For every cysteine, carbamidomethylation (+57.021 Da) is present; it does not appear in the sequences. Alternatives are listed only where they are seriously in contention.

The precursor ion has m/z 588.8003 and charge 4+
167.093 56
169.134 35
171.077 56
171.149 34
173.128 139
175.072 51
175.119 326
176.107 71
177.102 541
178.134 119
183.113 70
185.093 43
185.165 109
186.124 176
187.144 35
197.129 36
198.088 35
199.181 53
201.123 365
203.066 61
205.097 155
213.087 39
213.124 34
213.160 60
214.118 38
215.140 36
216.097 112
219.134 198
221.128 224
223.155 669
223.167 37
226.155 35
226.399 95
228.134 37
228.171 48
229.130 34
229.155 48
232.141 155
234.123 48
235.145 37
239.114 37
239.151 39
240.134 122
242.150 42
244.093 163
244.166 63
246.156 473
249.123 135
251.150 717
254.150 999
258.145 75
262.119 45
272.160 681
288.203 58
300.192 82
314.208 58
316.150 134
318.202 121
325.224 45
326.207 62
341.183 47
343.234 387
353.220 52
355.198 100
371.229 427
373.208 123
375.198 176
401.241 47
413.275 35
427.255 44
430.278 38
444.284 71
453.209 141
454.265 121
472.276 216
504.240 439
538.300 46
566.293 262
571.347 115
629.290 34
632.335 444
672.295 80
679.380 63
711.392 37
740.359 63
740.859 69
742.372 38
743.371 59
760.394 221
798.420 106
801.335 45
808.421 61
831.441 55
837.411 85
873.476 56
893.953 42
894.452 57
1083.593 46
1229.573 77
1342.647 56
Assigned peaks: 175.119: y1+ +R | 246.156: y2+ +A | 375.198: y3+ +E | 504.240: y4+ +E | 632.335: y5+ +K | 760.394: y6+ +Q | 873.476: y7+ +L | 837.411: y13++ | 893.953: y14++ +I | 251.150: b2+ +HL | 453.209: b4+ +SD | 566.293: b5+ +I | 679.380: b6+ +I | 808.421: b7+ +E | 740.359: b12++ | 229.130: y2-NH3+ | 743.371: y6-NH3+ | 223.155: a2+ | 538.300: a5+ | 316.150: LSD internal | 740.859: b12++ M+1 | 894.452: y14++ M+1
Sequences that fit: {"HLSDIIEEREQELQKEEAR": 0.98}
Calculated mass: 2351.1717 Da
Matched intensity: 35%
Bonds covered: 12 of 18
Observed mass: 2351.172 Da
Order not shown by the fragments: H1-L2, S3-D4, E8-E12

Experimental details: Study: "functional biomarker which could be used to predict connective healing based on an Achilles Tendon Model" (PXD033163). Source organism: Homo sapiens. Protease: trypsin. For these spectra the fragmentation method was HCD.